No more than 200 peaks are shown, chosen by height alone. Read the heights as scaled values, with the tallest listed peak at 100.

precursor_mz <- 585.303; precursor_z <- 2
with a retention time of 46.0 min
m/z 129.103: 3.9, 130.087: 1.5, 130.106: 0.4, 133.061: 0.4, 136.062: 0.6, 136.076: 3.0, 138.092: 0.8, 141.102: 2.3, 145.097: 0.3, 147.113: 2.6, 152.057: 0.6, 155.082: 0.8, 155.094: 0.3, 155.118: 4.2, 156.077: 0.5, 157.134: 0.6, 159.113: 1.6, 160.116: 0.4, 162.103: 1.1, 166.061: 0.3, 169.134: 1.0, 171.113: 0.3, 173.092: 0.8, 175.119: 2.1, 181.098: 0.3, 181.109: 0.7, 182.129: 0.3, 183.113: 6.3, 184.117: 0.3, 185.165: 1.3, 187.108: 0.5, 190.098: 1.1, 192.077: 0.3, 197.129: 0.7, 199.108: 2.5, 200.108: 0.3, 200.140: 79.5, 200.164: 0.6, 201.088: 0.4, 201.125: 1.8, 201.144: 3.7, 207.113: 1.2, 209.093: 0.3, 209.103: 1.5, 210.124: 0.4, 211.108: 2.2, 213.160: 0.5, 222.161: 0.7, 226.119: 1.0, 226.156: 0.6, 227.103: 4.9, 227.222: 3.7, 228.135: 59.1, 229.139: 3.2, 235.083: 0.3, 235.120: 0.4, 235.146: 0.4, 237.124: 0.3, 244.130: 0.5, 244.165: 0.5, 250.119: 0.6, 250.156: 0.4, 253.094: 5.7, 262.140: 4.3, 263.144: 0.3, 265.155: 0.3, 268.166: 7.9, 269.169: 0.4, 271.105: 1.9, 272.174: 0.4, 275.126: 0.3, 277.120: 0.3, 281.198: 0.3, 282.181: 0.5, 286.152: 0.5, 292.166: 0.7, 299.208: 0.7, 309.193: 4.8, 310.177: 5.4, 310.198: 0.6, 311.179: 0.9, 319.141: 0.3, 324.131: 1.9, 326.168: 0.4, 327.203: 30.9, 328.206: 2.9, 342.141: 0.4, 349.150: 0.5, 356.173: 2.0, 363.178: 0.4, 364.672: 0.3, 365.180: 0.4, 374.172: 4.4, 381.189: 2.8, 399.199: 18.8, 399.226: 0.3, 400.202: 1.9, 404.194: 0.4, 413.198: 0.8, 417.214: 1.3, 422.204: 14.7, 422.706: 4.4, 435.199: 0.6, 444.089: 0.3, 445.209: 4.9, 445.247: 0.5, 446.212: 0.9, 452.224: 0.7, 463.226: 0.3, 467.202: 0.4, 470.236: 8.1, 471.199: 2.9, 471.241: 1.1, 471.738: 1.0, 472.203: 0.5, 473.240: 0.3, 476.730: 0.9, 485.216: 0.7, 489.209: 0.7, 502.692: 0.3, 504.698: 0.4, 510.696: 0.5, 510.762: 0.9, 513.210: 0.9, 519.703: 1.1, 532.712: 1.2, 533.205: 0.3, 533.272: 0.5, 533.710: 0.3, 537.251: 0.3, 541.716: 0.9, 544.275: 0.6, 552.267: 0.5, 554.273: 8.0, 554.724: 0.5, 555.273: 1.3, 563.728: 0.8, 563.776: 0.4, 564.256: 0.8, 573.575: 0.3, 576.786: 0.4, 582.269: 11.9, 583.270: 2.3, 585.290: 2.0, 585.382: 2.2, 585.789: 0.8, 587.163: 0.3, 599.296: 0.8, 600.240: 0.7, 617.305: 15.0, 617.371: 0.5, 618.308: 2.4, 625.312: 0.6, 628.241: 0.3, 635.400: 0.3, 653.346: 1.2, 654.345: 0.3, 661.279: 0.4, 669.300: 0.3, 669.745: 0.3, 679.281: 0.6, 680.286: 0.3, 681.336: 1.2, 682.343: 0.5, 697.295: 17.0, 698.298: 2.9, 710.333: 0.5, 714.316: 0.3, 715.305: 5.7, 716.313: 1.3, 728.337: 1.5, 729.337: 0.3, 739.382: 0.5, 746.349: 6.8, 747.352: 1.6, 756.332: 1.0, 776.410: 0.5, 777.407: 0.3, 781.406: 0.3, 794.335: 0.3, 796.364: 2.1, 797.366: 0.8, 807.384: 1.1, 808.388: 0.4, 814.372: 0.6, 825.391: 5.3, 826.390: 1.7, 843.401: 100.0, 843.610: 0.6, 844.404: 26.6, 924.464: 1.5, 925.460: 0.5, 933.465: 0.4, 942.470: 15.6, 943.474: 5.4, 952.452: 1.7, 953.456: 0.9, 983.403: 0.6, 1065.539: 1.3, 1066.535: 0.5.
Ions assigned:
y1 +K: 147.113
y2 +D: 262.140
y3 +H: 399.199
y4 +A: 470.236
y5 +F: 617.305
y6 +E: 746.349
y7 +P: 843.401
y7++: 422.204
y8 +V: 942.470
b2 +NL: 228.135
b3 +V: 327.203
y1-H2O: 129.103
y1-NH3: 130.087
y2-H2O: 244.130
y3-H2O: 381.189
y4-H2O: 452.224
y5-H2O: 599.296
y6-H2O: 728.337
y6-H2O++: 364.672
y7-H2O: 825.391
y7-H2O++: 413.198
y8-H2O: 924.464
y8-NH3++: 463.226
b2-H2O: 210.124
b2-NH3: 211.108
b3-H2O: 309.193
b3-NH3: 310.177
a2: 200.140
a3: 299.208
precursor-NH3++: 576.786
internal VP-CO: 169.134
internal AH-CO: 181.109
internal LV-CO: 185.165
internal VP: 197.129
internal PE-CO: 199.108
internal PE-H2O: 209.093
internal AH: 209.103
internal LV: 213.160
internal PE: 227.103
internal HD: 253.094
internal EF: 277.120
internal AHD: 324.131
internal FAH: 356.173
internal PEF: 374.172
internal PEFA: 445.209
internal FAHD: 471.199
internal VPEF: 473.240
internal EFAH: 485.216
internal PEFAH: 582.269
internal PEFAHD: 697.295
y1-H2O isotope: 130.106
b2 isotope: 229.139
y2 isotope: 263.144
b3-H2O isotope: 310.198
b3-NH3 isotope: 311.179
b3 isotope: 328.206
y3 isotope: 400.202
y7++ isotope: 422.706
internal PEFA isotope: 446.212
y4 isotope: 471.241
internal FAHD isotope: 472.203
internal PEFAH isotope: 583.270
y5 isotope: 618.308
internal PEFAHD isotope: 698.298
y6-H2O isotope: 729.337
y6 isotope: 747.352
y7-H2O isotope: 826.390
y7 isotope: 844.404
y8-H2O isotope: 925.460
y8 isotope: 943.474
Candidate sequences: {"NLVPEFAHDK": 0.99}
Formula: C53H80N14O16
Theoretical neutral mass: 1168.5877 Da
Matched intensity: 81%
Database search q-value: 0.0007

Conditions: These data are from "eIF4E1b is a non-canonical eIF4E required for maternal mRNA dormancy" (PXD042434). Source organism: Danio rerio. Digestion was done with trypsin. Fragmentation | HCD.